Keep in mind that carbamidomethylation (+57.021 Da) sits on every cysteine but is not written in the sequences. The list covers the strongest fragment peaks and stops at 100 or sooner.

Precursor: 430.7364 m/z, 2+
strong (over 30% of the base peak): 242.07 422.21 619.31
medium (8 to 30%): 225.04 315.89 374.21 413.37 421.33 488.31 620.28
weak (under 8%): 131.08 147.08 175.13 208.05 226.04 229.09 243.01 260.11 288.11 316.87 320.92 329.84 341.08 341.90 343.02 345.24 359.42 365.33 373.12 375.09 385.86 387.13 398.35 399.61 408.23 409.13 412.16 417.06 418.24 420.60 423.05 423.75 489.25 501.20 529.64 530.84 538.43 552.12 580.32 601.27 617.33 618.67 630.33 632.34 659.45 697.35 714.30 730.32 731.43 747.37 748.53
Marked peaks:
488.31 → y4
619.31 → y5
242.07 → b2
373.12 → b3
225.04 → b2-NH3
489.25 → y4 isotope
620.28 → y5 isotope
Assignment: (fo)-GRMDLLK (0.65)

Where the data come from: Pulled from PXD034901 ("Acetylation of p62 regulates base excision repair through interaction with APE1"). Taxonomy: Homo sapiens. Sample conditions: material: cells; genotype: Flag-p62 K264Q (acetylation-mimic) expression; treatment: pull-down bait Flag-p62-K264Q; extract: Flag-M2 affinity purification. The proteins had been digested by trypsin. Acquisition details: instrument LTQ Orbitrap Elite, fragmentation CID. Fragment masses are of low resolution, good to about 0.5 m/z.